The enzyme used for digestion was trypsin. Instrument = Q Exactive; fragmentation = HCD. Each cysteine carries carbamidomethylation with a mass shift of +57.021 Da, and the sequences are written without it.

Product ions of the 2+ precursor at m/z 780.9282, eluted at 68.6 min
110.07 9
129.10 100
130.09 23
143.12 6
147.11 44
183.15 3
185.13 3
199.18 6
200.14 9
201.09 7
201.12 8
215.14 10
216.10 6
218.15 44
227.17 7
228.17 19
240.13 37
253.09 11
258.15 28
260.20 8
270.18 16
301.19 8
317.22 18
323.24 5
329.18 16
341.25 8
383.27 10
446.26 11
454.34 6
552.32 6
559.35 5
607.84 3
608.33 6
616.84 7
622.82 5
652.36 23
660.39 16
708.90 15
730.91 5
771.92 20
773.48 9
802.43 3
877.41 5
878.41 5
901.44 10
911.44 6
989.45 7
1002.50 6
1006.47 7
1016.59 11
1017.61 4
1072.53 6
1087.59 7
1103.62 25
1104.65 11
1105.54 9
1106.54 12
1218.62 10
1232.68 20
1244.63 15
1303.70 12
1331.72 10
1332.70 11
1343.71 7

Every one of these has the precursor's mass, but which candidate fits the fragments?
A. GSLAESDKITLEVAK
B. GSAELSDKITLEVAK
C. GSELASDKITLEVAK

A
Matching the b and y ions to the spectrum gives 21 for A, 16 for B and 15 for C.

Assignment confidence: very high
Annotation: 147.11 y1 +K | 218.15 y2 +A | 317.22 y3 +V | 446.26 y4 +E | 559.35 y5 +L | 660.39 y6 +T | 773.48 y7 +I | 1016.59 y9 +DK | 1103.62 y10 +S | 552.32 y10++ | 1232.68 y11 +E | 616.84 y11++ | 1303.70 y12 +A | 652.36 y12++ | 708.90 y13++ +L | 258.15 b3 +GSL | 329.18 b4 +A | 1002.50 b10 | 1244.63 b12 +LE | 622.82 b12++ | 1343.71 b13 +V | 129.10 y1-H2O | 130.09 y1-NH3 | 200.14 y2-H2O | 201.12 y2-NH3 | 607.84 y11-H2O++ | 608.33 y11-NH3++ | 240.13 b3-H2O | 301.19 a4 | 771.92 p-H2O++ | 185.13 int LA | 201.09 int AE | 215.14 int IT